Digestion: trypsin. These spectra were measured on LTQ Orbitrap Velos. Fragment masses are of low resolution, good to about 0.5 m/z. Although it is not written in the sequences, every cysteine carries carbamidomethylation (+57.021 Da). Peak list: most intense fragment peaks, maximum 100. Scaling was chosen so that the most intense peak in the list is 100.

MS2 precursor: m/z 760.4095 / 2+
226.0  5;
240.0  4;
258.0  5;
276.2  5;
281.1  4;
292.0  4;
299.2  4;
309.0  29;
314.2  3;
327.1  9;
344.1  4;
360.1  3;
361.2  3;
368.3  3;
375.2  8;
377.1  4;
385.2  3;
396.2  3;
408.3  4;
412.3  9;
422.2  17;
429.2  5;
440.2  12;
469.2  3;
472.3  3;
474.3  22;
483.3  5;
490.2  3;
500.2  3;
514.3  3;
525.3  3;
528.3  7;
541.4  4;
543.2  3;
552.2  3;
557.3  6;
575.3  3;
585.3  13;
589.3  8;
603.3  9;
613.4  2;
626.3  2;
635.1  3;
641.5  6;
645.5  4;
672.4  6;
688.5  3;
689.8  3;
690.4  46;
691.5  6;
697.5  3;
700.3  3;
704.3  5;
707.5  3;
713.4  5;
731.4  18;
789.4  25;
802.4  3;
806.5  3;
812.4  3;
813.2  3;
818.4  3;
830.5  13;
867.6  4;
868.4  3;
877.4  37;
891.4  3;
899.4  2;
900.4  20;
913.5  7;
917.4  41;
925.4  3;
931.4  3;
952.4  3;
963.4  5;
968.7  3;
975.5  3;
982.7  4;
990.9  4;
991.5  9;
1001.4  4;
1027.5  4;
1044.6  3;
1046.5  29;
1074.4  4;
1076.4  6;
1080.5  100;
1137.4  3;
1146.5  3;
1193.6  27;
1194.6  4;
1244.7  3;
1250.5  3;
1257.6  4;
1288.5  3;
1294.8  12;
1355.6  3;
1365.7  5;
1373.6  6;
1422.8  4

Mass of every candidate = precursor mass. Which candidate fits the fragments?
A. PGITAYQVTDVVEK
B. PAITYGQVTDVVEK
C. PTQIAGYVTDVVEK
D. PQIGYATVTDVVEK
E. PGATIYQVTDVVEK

Selected: E, PGATIYQVTDVVEK.

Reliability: 99%
Fragment annotation: 226.0 -> b3 | 276.2 -> y2 | 299.2 -> a4 | 309.0 -> b4-H2O | 327.1 -> b4 | 375.2 -> y3 | 412.3 -> a5 | 422.2 -> b5-H2O | 440.2 -> b5 | 474.3 -> y4 | 575.3 -> a6 | 585.3 -> b6-H2O | 589.3 -> y5 | 603.3 -> b6 | 672.4 -> y6-H2O | 690.4 -> y6 | 691.5 -> y6 13C | 713.4 -> b7-H2O | 731.4 -> b7 | 789.4 -> y7 | 802.4 -> a8 | 812.4 -> b8-H2O | 830.5 -> b8 | 899.4 -> y8-H2O | 900.4 -> y8-NH3 | 913.5 -> b9-H2O | 917.4 -> y8 | 931.4 -> b9 | 1046.5 -> b10 | 1080.5 -> y9 | 1193.6 -> y10 | 1194.6 -> y10 13C | 1244.7 -> b12 | 1294.8 -> y11 | 1365.7 -> y12 | 1373.6 -> b13 | 1422.8 -> y13